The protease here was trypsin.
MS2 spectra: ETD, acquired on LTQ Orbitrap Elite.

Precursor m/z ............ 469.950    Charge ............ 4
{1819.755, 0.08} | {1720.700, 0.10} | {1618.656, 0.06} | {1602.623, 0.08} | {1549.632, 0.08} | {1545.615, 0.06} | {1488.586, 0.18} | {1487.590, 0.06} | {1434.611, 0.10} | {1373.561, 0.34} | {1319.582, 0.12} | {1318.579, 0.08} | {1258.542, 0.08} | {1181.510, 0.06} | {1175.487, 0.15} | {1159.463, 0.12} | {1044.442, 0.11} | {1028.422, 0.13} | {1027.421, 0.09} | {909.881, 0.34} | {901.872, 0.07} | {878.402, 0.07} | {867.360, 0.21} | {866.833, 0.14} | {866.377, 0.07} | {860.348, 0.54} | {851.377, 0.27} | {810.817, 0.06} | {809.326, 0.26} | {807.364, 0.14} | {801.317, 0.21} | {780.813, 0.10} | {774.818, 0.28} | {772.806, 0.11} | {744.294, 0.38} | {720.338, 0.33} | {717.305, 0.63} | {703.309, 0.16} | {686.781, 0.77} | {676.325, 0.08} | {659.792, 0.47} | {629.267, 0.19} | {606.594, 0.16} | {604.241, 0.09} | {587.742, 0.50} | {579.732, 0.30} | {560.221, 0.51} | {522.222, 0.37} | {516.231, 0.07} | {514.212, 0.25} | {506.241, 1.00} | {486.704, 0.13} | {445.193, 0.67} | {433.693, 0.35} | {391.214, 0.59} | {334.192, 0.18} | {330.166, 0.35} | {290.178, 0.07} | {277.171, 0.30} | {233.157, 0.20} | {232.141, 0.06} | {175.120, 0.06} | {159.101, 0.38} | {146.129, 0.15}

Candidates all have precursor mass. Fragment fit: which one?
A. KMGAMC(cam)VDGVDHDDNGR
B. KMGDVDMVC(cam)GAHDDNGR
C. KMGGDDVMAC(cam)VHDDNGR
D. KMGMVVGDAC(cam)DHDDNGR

Choice C, KMGGDDVMAC(cam)VHDDNGR. c and z ions matched to peaks: 16 for A, 16 for B, 27 for C and 16 for D.

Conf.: very high, 99%
Fragment annotation: c(1) = 146.129, z(1) = 159.101, y(1) = 175.120, y(2) = 232.141, c(2) = 277.171, z(3) = 330.166, c(3) = 334.192, c(4) = 391.214, z(4) = 445.193, c(5) = 506.241, z(9)^2 = 514.212, z(5) = 560.221, z(10)^2 = 579.732, z(11)^2 = 629.267, c(12)^2 = 659.792, z(12)^2 = 686.781, c(13)^2 = 717.305, c(7) = 720.338, z(13)^2 = 744.294, z(14)^2 = 772.806, c(14)^2 = 774.818, z(15)^2 = 801.317, c(8) = 851.377, c(16)^2 = 860.348, z(16)^2 = 866.833, z(9) = 1027.421, z(9)+1 = 1028.422, z(10)+1 = 1159.463, c(11) = 1181.510, z(11)+1 = 1258.542, c(12) = 1318.579, z(12)+1 = 1373.561, z(13) = 1487.590, z(13)+1 = 1488.586, z(14)+1 = 1545.615